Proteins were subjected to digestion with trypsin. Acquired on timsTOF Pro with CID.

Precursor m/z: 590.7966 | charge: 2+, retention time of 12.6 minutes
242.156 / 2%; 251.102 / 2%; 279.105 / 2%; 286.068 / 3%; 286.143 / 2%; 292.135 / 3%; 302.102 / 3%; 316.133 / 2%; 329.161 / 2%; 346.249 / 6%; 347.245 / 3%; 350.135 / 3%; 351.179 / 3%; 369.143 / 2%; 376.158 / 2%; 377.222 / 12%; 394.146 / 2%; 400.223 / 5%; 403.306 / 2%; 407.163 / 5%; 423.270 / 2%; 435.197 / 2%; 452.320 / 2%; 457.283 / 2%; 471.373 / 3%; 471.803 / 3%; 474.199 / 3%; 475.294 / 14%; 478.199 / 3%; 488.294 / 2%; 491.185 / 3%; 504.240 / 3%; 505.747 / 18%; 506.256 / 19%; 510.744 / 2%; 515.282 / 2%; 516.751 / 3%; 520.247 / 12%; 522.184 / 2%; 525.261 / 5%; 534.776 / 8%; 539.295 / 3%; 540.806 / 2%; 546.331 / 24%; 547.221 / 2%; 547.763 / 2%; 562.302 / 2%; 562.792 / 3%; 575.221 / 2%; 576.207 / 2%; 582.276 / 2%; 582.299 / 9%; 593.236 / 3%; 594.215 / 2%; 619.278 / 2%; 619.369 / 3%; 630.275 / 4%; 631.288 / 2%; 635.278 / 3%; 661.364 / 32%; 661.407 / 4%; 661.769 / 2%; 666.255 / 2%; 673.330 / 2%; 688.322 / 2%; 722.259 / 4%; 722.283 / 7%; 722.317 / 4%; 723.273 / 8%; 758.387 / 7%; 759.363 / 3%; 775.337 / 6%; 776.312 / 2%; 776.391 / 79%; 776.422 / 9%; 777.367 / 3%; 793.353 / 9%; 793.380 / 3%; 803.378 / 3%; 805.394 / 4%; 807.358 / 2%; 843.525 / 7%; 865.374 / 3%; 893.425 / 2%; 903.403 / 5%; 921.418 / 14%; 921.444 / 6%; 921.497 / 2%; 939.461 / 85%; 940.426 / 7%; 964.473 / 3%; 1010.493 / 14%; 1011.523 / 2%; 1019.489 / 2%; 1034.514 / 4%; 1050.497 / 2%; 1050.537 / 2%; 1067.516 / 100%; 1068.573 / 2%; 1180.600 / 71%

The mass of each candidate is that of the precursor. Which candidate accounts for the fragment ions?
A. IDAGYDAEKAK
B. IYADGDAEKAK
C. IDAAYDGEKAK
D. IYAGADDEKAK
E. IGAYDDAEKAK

Answer: E, IGAYDDAEKAK. b and y ion matches: 7 for A, 7 for B, 3 for C, 4 for D and 10 for E.

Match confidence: 99%
Peak labels: 1067.516: y10, 939.461: y8, 776.391: y7, 1180.600: precursor, 661.364: y6, 546.331: y5, 505.747: y9 2+, 1010.493: y9, 475.294: y4, 520.247: b5, 582.299: precursor-NH3 2+, 758.387: y7-H2O, 346.249: y3, 921.444: y8-H2O, 407.163: internal-GAYD, 525.261: y10-H2O 2+, 400.223: internal-AEKA, 292.135: internal-GAY, 635.278: b6, 302.102: internal-DDA, 759.363: y7-NH3, 242.156: b3, 457.283: y4-H2O, 1050.497: y10-NH3